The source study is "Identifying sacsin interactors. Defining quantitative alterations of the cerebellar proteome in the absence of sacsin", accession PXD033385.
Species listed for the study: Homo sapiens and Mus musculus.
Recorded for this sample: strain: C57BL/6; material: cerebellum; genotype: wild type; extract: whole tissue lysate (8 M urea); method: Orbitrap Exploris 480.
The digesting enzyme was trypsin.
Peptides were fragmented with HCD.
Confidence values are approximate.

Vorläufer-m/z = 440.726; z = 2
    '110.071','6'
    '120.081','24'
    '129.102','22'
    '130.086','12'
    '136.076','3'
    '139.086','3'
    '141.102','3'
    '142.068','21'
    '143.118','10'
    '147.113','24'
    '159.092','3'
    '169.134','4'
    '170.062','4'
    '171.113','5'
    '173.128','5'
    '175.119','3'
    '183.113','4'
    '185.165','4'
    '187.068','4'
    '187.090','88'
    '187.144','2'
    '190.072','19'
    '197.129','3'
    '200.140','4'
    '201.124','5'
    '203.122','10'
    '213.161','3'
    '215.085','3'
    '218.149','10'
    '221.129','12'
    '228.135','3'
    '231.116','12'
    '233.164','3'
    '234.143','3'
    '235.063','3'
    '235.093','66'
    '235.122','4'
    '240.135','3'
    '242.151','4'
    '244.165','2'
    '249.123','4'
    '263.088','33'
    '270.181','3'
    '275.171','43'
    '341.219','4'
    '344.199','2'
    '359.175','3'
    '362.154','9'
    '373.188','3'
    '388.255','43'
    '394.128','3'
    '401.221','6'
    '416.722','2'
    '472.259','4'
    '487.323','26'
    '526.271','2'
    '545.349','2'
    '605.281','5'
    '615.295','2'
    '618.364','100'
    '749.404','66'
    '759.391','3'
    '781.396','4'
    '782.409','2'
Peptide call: MMMVLGAK [99%]
Molecular formula: C37H69N9O9S3
Share of listed intensity explained: 66%
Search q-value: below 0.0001
Order not fixed by the main ion series: none
Fragment matches: y1-H2O 129.102, y1-NH3 130.086, internal-LG-CO 143.118, y1 147.113, internal-LG 171.113, internal-VL-CO 185.165, y2-H2O 200.140, y2-NH3 201.124, internal-MV-CO 203.122, internal-VL 213.161, y2 218.149, internal-MV 231.116, a2 235.093, internal-LGA 242.151, y5++ 244.165, b2 263.088, internal-VLG 270.181, y3 275.171, internal-VLGA 341.219, internal-MVL 344.199, internal-MMV 362.154, y4 388.255, b3 394.128, internal-MVLG 401.221, y5 487.323, y6 618.364, y7 749.404